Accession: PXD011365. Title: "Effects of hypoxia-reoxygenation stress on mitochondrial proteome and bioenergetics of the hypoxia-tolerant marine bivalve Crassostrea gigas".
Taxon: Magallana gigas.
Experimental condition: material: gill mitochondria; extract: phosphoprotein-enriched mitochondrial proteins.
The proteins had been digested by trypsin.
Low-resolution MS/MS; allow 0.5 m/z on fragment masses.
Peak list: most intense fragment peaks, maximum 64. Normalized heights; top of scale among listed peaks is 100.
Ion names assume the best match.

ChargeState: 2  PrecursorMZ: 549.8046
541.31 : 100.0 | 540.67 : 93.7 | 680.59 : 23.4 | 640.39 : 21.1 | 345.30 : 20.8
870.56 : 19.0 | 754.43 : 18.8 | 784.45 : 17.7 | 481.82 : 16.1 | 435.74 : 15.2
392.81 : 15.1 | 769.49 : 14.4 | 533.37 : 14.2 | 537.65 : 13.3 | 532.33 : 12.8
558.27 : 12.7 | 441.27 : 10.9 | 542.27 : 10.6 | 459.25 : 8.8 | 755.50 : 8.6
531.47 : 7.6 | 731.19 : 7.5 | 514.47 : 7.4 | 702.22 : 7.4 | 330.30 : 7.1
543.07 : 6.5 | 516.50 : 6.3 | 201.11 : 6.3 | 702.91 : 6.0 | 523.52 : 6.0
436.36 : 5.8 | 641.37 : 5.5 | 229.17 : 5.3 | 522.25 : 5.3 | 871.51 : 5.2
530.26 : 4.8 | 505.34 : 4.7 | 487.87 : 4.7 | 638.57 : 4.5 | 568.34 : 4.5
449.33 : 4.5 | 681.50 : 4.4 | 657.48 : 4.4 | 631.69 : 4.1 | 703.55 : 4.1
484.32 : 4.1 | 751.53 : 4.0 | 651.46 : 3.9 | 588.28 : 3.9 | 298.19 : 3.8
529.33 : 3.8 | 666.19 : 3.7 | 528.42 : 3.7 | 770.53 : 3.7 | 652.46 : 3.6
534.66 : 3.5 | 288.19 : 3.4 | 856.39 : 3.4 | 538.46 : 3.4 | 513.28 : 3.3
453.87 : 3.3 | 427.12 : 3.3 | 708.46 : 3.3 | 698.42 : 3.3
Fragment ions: y3+ 345.30; y6+ 640.39; y7+ 769.49; y8+ 870.56; y8++ 435.74; b2+ 229.17; b3+ 330.30; b4+ 459.25; b5+ 558.27; b7+ 754.43; y7-H2O+ 751.53; b4-H2O+ 441.27; a2+ 201.11; precursor-H2O++ 540.67; y6+ isotope 641.37; b7+ isotope 755.50; y7+ isotope 770.53; y8+ isotope 871.51
ID: DLTEVPVPTK
Chance of being right: 0.99
Mods: none; Precursor error: -2.0 ppm; Share of listed intensity explained: 42%; Bonds covered: 5 of 9; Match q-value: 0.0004